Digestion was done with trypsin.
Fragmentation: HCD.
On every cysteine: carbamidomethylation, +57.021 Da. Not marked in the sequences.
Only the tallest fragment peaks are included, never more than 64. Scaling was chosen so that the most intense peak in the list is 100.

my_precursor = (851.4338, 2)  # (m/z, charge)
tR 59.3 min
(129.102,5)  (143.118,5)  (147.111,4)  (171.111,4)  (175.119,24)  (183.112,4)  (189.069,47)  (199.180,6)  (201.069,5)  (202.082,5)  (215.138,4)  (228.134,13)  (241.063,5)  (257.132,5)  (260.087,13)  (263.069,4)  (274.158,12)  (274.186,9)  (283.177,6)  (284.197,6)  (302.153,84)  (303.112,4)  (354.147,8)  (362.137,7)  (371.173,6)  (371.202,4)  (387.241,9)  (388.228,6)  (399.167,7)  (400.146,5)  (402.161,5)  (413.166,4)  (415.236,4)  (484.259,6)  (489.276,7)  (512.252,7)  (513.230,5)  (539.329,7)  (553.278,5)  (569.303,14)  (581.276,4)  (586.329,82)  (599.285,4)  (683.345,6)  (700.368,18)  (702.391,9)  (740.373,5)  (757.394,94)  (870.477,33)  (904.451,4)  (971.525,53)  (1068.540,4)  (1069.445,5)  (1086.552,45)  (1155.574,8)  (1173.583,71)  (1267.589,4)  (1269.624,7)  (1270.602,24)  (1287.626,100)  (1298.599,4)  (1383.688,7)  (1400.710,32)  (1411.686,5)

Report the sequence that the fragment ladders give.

Neutral precursor mass: 1700.853 Da, from m/z 851.4338 at charge 2+.

Take water plus a proton (19.018) as the start and read the y series from the C-terminus:
y1 175.119: +156.101 = R
y2 274.186: +99.067 = V
y3 388.228: +114.042 = N
y4 489.276: +101.048 = T
y5 586.329: +97.053 = P
y6 700.368: +114.039 = N
y7 757.394: +57.026 = G
y8 870.477: +113.083 = L/I
y9 971.525: +101.048 = T
y10 1086.552: +115.027 = D
y11 1173.583: +87.031 = S
y12 1287.626: +114.043 = N
y13 1400.710: +113.084 = L/I
Delta mass, final y ion to intact peptide (MH+): 301.15 = a gap that this step does not resolve

b ions read from the N-terminal end; the starting point is a proton (1.007):
b2 189.069: +188.062 = possibly G + M, or S + T (order not shown)
b3 302.153: +113.084 = L/I
b4 415.236: +113.083 = L/I

From these steps alone: [gap 188.062]LLNSDTLGNPTNVR. L = Leu or Ile.

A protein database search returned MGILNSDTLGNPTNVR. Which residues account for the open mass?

188.062: MG, 188.062 by calculation
Calculated mass 1700.852 Da; observed 1700.853 Da.

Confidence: firm, 99%
Fragment assignments:
y12: 1287.626
y7: 757.394
b3: 302.153
y5: 586.329
y11: 1173.583
y9: 971.525
b2: 189.069
y10: 1086.552
y8: 870.477
y13: 1400.710
y1: 175.119
y12-NH3: 1270.602
y6: 700.368
y5-NH3: 569.303
int LN: 228.134
a3: 274.158
y2: 274.186
a4: 387.241
y11-H2O: 1155.574
y13-NH3: 1383.688
y4: 489.276
b5-NH3: 512.252
y12-H2O: 1269.624
y3: 388.228
y6-NH3: 683.345
int GIL: 284.197
int NS: 202.082
int GI-CO: 143.118
y7-NH3: 740.373
int TL: 215.138
b6-NH3: 599.285
int GI: 171.111
b4: 415.236
y3-NH3: 371.202
y10-H2O: 1068.540